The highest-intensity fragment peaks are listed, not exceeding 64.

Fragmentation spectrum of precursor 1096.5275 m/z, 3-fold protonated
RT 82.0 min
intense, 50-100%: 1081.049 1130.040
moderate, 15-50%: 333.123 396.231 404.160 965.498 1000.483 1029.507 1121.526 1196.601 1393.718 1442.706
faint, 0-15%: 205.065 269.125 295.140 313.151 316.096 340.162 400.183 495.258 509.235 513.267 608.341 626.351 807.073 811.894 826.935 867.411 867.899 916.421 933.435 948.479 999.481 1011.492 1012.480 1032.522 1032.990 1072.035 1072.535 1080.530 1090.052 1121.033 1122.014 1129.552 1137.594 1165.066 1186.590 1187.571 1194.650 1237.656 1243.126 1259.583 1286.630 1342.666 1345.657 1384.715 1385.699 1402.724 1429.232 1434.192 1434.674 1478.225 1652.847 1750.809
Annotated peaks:
396.231  y3 +QSR(+6)
1000.483  y9
1196.601  y11 +PV
811.894  y14^2 +PR(+6)S(ph)
933.435  y16^2 +DQ
1032.990  y18^2 +AQ
1130.040  y20^2 +PP
1186.590  y21^2 +L
1243.126  y22^2 +L
1286.630  y23^2 +S
1442.706  y26^2 +PSQ
1478.225  y27^2 +A
205.065  b2 +M(ox)G
333.123  b3 +Q
404.160  b4 +A
916.421  b9
1029.507  b10 +L
1345.657  b25^2
1652.847  y15-H3PO4
826.935  y15-H3PO4^2
867.411  y15-NH3^2
948.479  y17-H3PO4^2
1032.522  y19-H3PO4^2
1081.049  y20-H3PO4^2
1121.033  y20-H2O^2
1121.526  y20-NH3^2
1137.594  y21-H3PO4^2
1237.656  y23-H3PO4^2
1393.718  y26-H3PO4^2
1434.192  y26-NH3^2
1429.232  y27-H3PO4^2
269.125  b3-CH4SO
316.096  b3-NH3
340.162  b4-CH4SO
1011.492  b10-H2O
1012.480  b10-NH3
295.140  int(PSQ-H2O)
313.151  int(PSQ)
400.183  int(PSQS)
509.235  int(PPAQD)
513.267  int(PSQSL)
626.351  int(PSQSLL)
First choice: M(ox)GQAPSQSLLPPAQDQPR(+6)S(ph)PVPSAFSDQSR(+6) (99%)
Mods: oxidation on M1, a heavy SILAC label on R18, phosphorylation on S19 and a heavy SILAC label on R30
Formula: C123[13C]12H216N41O50PS
Calculated mass: 3286.5481 Da
Matched intensity: 81%
Bond coverage: 14 of 29
Protein match: Serine/arginine repetitive matrix protein 2 (SRRM2, Q9UQ35)
Position in protein: 2431-2460
Neutral mass: 3286.561 Da

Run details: Species: Homo sapiens. Sample details: strain: Jurkat (CD22BBz CAR clone) co-incubated with NALM6; material: cells; time: 15 min co-incubation; extract: phosphopeptides (TiO2 and Fe-NTA enrichment); fraction: high pH fraction 11. The enzyme used for digestion was trypsin. Spectra were recorded on Q Exactive HF-X using HCD fragmentation.